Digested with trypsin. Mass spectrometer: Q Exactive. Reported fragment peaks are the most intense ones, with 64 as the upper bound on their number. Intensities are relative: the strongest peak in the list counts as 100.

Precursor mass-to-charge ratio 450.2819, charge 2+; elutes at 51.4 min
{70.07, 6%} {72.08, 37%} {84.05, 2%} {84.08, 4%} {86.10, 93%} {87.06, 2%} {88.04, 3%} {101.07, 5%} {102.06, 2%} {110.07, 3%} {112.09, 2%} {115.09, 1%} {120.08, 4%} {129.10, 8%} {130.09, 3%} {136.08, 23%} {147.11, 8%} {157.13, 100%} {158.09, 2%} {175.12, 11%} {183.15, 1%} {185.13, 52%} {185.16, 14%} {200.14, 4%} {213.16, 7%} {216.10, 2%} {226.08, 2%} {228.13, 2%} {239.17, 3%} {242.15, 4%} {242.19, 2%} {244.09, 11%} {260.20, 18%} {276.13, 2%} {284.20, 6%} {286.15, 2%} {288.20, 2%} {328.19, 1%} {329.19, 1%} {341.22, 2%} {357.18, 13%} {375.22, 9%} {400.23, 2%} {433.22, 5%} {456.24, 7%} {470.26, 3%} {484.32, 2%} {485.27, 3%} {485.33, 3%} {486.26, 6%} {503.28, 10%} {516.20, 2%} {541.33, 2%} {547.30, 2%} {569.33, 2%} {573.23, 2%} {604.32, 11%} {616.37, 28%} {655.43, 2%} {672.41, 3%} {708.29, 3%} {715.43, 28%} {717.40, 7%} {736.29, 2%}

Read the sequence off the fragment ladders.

Neutral mass 898.549 Da (precursor m/z 450.2819, 2+).

Series: y; read from: C-terminus; start: water plus a proton (19.018):
y1 147.11: +128.09 = K
y2 260.20: +113.09 = L/I
y3 375.22: +115.02 = D
y4 503.28: +128.06 = Q
y5 616.37: +113.09 = L/I
y6 715.43: +99.06 = V
How far from the last y ion to MH+? 184.13 = a gap that may be A + L/I (this step gives no order)

We read the b series from the N-terminus, starting from a proton (1.007):
b2 185.13: +184.12 = a gap that may be A + L/I (this step gives no order)
b3 284.20: +99.07 = V

Reading, N- to C-terminus: [184.12 Da]VLQDLK (unresolved stretches are given as masses). Leu and Ile weigh the same, so both are written L.

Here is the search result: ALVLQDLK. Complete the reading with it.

184.12 = AL (calculated 184.121)
Peptide mass: 898.549 Da (calculated).

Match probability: 0.99
Annotation: 72.08: immonium V | 84.05: immonium Q-NH3 | 84.08: immonium K-NH3 | 86.10: immonium L/I | 88.04: immonium D | 101.07: immonium Q | 129.10: y1-H2O+ | 130.09: y1-NH3+ | 147.11: y1+ | 157.13: a2+ | 185.13: b2+ | 185.16: internal LV-CO | 213.16: internal LV | 216.10: internal QD-CO | 242.15: internal LQ | 242.19: y2-H2O+ | 244.09: internal QD | 260.20: y2+ | 284.20: b3+ | 341.22: internal VLQ | 357.18: internal LQD | 375.22: y3+ | 456.24: internal VLQD | 470.26: internal LQDL | 485.27: y4-H2O+ | 486.26: y4-NH3+ | 503.28: y4+ | 616.37: y5+ | 715.43: y6+
Probably mixed in: ALIGFAGPR/2 at m/z 451.27, with 175.12: y1+ | 400.23: y4+ | 547.30: y5+ | 604.32: y6+ | 717.40: y7+